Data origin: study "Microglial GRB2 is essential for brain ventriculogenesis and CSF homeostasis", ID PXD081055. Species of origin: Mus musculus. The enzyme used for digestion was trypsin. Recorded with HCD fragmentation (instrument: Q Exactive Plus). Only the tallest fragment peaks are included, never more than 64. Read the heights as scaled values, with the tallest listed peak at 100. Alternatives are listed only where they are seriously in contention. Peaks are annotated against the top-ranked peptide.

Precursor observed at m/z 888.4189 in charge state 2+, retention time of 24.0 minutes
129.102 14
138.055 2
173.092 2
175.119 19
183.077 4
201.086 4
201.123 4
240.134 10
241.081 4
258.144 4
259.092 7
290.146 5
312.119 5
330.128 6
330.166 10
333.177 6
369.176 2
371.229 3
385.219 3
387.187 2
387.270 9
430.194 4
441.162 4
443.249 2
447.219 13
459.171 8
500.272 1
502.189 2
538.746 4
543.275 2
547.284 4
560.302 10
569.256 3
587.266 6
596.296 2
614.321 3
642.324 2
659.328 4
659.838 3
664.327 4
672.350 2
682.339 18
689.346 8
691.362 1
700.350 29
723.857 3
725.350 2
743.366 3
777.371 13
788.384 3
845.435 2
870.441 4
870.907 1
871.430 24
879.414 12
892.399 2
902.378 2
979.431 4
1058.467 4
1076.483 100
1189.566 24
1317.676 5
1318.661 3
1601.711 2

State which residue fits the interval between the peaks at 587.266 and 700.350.
The gap equals 113.084 and corresponds to leucine or isoleucine (L/I), which has a residue mass of 113.084.

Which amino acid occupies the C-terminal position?
That is arginine (R).

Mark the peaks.
mz,ion
175.119,y1 +R
290.146,y2 +D
547.284,y4 +KE
777.371,y6 +TE
892.399,y7 +D
979.431,y8 +S
1076.483,y9 +P
538.746,y9 2+
1189.566,y10 +L
659.328,y11 2+ +K
723.857,y12 2+ +E
788.384,y13 2+ +E
201.086,b2 +EA
330.128,b3 +E
459.171,b4 +E
587.266,b5 +K
700.350,b6 +L
1601.711,b14
1058.467,y9-H2O
183.077,b2-H2O
312.119,b3-H2O
441.162,b4-H2O
569.256,b5-H2O
682.339,b6-H2O
173.092,a2
672.350,a6
879.414,p-H2O 2+
240.134,EK-H2O internal
241.081,EE-H2O internal
258.144,EK internal
259.092,EE internal
369.176,EEK-H2O internal
371.229,EKL internal
387.187,EEK internal
500.272,EEKL internal

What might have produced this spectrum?
EAEEKLPSDTEKEDR (high, 99%)